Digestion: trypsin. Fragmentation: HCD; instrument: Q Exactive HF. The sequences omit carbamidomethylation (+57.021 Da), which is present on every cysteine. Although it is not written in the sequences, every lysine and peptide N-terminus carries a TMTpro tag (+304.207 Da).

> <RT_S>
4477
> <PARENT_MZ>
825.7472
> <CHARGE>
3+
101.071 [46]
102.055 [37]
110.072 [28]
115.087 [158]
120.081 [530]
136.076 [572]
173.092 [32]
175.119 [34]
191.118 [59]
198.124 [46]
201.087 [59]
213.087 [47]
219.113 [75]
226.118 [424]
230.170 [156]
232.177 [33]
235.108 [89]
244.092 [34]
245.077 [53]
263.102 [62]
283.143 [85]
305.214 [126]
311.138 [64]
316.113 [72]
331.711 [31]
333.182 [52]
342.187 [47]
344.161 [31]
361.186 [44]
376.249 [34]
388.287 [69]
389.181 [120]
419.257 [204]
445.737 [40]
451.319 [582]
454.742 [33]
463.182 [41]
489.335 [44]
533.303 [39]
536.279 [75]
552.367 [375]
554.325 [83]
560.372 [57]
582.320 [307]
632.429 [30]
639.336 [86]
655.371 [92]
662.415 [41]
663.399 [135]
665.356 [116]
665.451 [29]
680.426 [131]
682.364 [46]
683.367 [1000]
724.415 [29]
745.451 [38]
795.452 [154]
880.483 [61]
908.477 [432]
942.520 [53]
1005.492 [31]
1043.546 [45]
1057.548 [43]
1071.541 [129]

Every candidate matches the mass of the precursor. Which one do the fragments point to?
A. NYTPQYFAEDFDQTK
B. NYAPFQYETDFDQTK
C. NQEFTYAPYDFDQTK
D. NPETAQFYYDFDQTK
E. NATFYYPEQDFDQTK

A: NYTPQYFAEDFDQTK.

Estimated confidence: 0.99
Identified fragments:
- Q immonium, 101.071
- E immonium, 102.055
- F immonium, 120.081
- Y immonium, 136.076
- int. AE-CO, 173.092
- int. FA-CO, 191.118
- int. PQ-CO, 198.124
- int. AE, 201.087
- int. FA, 219.113
- int. PQ, 226.118
- int. DF-CO, 235.108
- int. DQ, 244.092
- int. ED, 245.077
- int. DF, 263.102
- int. YF-CO, 283.143
- tag ion, 305.214
- int. YF, 311.138
- int. AED, 316.113
- y3-H2O++, 331.711
- int. PQY, 389.181
- b1, 419.257
- y1, 451.319
- int. FAED, 463.182
- y2, 552.367
- a2, 554.325
- b2, 582.320
- a3, 655.371
- y3-H2O, 662.415
- y3-NH3, 663.399
- b3-H2O, 665.356
- y3, 680.426
- b3, 683.367
- y4, 795.452
- a5, 880.483
- b5, 908.477
- y5, 942.520
- a6, 1043.546
- y6, 1057.548
- b6, 1071.541